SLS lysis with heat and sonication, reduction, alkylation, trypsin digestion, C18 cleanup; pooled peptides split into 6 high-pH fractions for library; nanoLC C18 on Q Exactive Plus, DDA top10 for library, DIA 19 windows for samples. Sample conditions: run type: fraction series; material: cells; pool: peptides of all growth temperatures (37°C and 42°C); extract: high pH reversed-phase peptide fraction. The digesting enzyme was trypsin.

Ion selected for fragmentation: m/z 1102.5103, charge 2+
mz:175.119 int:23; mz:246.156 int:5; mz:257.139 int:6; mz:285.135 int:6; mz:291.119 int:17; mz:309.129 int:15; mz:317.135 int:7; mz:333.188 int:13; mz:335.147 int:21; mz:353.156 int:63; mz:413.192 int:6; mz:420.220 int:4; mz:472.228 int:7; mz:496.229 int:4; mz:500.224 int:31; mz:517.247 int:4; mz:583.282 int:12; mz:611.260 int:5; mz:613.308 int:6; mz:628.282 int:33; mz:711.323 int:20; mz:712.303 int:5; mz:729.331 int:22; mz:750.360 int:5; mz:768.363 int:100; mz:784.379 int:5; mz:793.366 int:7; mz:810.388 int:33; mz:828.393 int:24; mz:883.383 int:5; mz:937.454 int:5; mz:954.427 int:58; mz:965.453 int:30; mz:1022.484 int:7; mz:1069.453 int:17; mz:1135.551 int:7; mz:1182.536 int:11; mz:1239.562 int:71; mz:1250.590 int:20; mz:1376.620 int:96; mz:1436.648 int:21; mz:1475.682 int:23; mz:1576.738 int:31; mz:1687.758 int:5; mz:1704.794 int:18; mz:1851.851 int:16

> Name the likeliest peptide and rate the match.
NTHFQTVHGLDADGQYSSAR (confident, 99%)

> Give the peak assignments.
768.363 (y7), 1376.620 (y13), 1239.562 (y12), 353.156 (b3), 954.427 (y9), 628.282 (b5), 810.388 (b7-H2O), 1576.738 (y15), 500.224 (b4), 965.453 (b8), 828.393 (b7), 175.119 (y1), 1475.682 (y14), 729.331 (b6), 1436.648 (b13), 335.147 (b3-H2O), 1250.590 (b11), 711.323 (b6-H2O), 1704.794 (y16), 1069.453 (y10), 1851.851 (y17), 333.188 (y3), 583.282 (y5), 1182.536 (y11), 1135.551 (b10), 1022.484 (b9), 472.228 (a4), 257.139 (internal HF-CO), 413.192 (internal HFQ), 285.135 (internal HF), 611.260 (b5-NH3), 883.383 (y8), 712.303 (b6-NH3), 1687.758 (y16-NH3), 750.360 (y7-H2O), 246.156 (y2), 420.220 (y4)

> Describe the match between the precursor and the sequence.
The calculated m/z is 1102.5094, so the error is +0.8 ppm.

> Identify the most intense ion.
m/z 768.363 = y7; the last 7 residues (GQYSSAR), charge 1+.

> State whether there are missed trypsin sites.
Missed sites: 0.

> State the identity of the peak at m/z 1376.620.
The ion observed at m/z 1376.620 is y13. It represents the last 13 residues (HGLDADGQYSSAR), charge 1+.